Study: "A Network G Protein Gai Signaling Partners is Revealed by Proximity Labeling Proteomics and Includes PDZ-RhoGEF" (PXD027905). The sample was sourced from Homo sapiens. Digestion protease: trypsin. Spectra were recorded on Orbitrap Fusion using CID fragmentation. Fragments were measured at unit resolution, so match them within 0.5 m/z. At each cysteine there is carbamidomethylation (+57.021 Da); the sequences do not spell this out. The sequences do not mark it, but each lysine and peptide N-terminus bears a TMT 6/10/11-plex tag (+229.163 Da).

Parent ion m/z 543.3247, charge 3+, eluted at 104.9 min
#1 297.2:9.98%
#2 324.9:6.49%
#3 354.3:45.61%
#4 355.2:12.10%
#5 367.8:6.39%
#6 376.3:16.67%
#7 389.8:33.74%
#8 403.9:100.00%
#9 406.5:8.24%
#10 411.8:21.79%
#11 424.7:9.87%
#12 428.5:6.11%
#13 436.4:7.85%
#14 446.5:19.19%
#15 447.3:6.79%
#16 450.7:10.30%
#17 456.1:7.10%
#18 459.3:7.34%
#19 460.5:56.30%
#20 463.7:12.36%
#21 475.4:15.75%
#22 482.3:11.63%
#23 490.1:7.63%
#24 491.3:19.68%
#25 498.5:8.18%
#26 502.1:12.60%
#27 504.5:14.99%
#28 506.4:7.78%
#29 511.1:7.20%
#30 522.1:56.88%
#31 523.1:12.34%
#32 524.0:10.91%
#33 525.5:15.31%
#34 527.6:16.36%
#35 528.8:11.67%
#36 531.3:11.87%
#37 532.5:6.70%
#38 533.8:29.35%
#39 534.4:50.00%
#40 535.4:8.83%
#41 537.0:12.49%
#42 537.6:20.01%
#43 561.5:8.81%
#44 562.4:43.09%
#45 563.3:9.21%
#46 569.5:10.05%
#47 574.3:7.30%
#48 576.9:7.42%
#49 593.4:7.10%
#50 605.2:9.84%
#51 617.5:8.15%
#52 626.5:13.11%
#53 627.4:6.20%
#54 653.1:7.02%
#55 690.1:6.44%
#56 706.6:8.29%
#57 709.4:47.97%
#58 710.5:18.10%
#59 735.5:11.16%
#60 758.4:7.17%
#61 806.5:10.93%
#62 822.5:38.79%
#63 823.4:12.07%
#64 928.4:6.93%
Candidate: LLHNVLM[+15.9949]ADK
P(correct): 0.99
Elemental formula: C67[13C]8H128N16[15N]2O19S | Calculated monoisotopic mass: 1626.9533 Da | Precursor error: -0.6 ppm | Intensity explained: 48% | Bonds covered: 7 of 9 | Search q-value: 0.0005 | Organism: Homo sapiens | Precursor neutral mass: 1626.952 Da | Order not fixed by the main ion series: L1-H3
Peak annotations:
376.3  y1 +K
491.3  y2 +D
562.4  y3 +A
709.4  y4 +M[+15.9949]
822.5  y5 +L
411.8  y5++
593.4  b3 +LLH
297.2  b3++
354.3  b4++ +N
806.5  b5 +V
403.9  b5++
460.5  b6++ +L
533.8  b7++ +M[+15.9949]
569.5  b8++ +A
537.6  prec-H2O+++
563.3  y3 13C
710.5  y4 13C
823.4  y5 13C